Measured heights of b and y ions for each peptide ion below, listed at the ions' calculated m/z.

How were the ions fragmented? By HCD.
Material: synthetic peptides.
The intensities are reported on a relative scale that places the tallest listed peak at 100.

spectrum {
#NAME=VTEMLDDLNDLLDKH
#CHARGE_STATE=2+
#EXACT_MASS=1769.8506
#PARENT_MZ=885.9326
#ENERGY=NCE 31
Mass	norm. int.	label
156.077	100	y1
201.123	48	b2
284.172	46	y2
330.166	99	b3
399.199	43	y3
461.206	37	b4
484.264	2	y8++
512.283	30	y4
541.777	5	y9++
574.291	11	b5
599.291	5	y10++
625.367	28	y5
655.833	20	y11++
689.317	9	b6
721.353	28	y12++
740.394	21	y6
785.875	26	y13++
804.344	11	b7
836.398	28	y14++
854.437	37	y7
917.428	5	b8
967.521	30	y8
1031.471	2	b9
1082.548	37	y9
1146.498	7	b10
1197.575	87	y10
1310.659	54	y11
1441.699	22	y12
1570.742	10	y13
}

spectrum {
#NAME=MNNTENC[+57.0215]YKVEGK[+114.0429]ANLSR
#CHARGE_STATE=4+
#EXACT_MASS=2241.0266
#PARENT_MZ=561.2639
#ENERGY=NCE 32
Mass	norm. int.	label
175.119	14	y1
246.091	35	b2
262.151	36	y2
360.134	4	b3
375.235	45	y3
401.730	10	y6++
430.241	10	y7++
489.278	80	y4
513.596	4	y12+++
551.611	4	y13+++
560.315	100	y5
608.344	23	y10++
628.307	6	y15+++
666.322	8	y16+++
689.875	29	y11++
769.891	34	y12++
802.453	7	y6
826.912	54	y13++
859.474	32	y7
891.434	35	y14++
941.957	19	y15++
988.517	34	y8
1087.585	28	y9
1215.680	8	y10
}

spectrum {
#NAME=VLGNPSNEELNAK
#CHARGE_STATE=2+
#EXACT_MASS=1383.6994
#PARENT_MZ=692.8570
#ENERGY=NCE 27
Mass	norm. int.	label
147.113	2	y1
213.160	37	b2
218.150	3	y2
270.181	9	b3
332.193	6	y3
384.224	24	b4
445.277	5	y4
501.249	50	y9++
558.270	9	y10++
574.320	5	y5
586.781	4	y11++
643.323	10	y12++
703.362	5	y6
817.405	7	y7
904.437	10	y8
940.437	1	b9
1001.490	100	y9
1115.533	6	y10
1172.554	50	y11
1285.638	1	y12
}

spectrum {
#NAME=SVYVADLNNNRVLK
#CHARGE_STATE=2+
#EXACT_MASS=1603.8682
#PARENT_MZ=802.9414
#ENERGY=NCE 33
Mass	norm. int.	label
147.113	14	y1
187.108	48	b2
260.197	10	y2
350.171	100	b3
359.265	3	y3
429.251	1	y7++
449.239	12	b4
485.793	6	y8++
515.366	4	y4
520.277	3	b5
543.307	5	y9++
578.825	16	y10++
628.359	15	y11++
629.409	7	y5
635.304	4	b6
709.891	26	y12++
743.452	10	y6
759.425	2	y13++
857.495	30	y7
970.579	42	y8
1085.606	43	y9
1156.643	82	y10
1246.617	3	b11
1255.712	26	y11
1345.686	2	b12
1418.775	16	y12
1458.770	3	b13
}

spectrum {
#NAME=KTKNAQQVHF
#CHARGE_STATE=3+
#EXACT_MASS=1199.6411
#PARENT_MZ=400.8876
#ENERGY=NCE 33
Mass	norm. int.	label
166.086	31	y1
230.150	24	b2
272.166	6	b5++
303.145	100	y2
336.195	7	b6++
358.245	3	b3
365.188	12	y6++
402.214	18	y3
486.257	8	y8++
530.272	14	y4
536.780	16	y9++
543.325	5	b5
658.331	5	y5
671.383	5	b6
729.368	12	y6
799.442	4	b7
843.411	34	y7
898.510	3	b8
}

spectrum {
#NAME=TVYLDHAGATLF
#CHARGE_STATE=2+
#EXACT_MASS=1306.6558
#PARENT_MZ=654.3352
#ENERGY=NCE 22
Mass	norm. int.	label
166.086	45	y1
201.123	59	b2
279.170	31	y2
364.187	13	b3
380.218	6	y3
464.730	1	b9++
477.271	2	b4
515.254	23	b10++
554.277	23	y10++
571.796	15	b11++
579.314	1	y6
603.811	2	y11++
716.373	2	y7
729.357	3	b6
800.394	4	b7
831.400	12	y8
857.415	4	b8
928.452	22	b9
944.484	19	y9
1029.500	66	b10
1107.547	100	y10
1142.584	33	b11
}

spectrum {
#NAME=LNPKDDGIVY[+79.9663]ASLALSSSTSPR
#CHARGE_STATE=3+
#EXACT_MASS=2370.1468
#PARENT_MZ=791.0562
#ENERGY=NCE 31
Mass	norm. int.	label
175.119	9	y1
228.134	32	b2
272.172	21	y2
359.204	13	y3
460.251	20	y4
547.283	26	y5
553.296	6	y11++
598.273	18	b10++
633.792	9	b11++
634.315	54	y6
677.308	16	b12++
721.348	100	y7
740.357	12	b7
834.432	90	y8
853.441	16	b8
905.469	91	y9
952.510	24	b9
1018.553	24	y10
1050.498	9	b20++
1072.517	14	y20++
1105.585	18	y11
}

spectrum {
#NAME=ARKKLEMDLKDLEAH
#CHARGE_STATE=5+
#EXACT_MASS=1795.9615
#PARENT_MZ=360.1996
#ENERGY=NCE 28
Mass	norm. int.	label
156.077	100	y1
227.114	28	y2
228.146	4	b2
299.213	6	b5++
356.156	11	y3
356.240	7	b3
356.685	13	y6++
363.735	18	b6++
413.227	11	y7++
429.255	8	b7++
443.583	16	b11+++
469.241	6	y4
470.740	11	y8++
481.278	6	b12+++
484.335	5	b4
486.768	18	b8++
543.310	10	b9++
584.267	19	y5
607.358	3	b10++
664.871	9	b11++
712.362	6	y6
}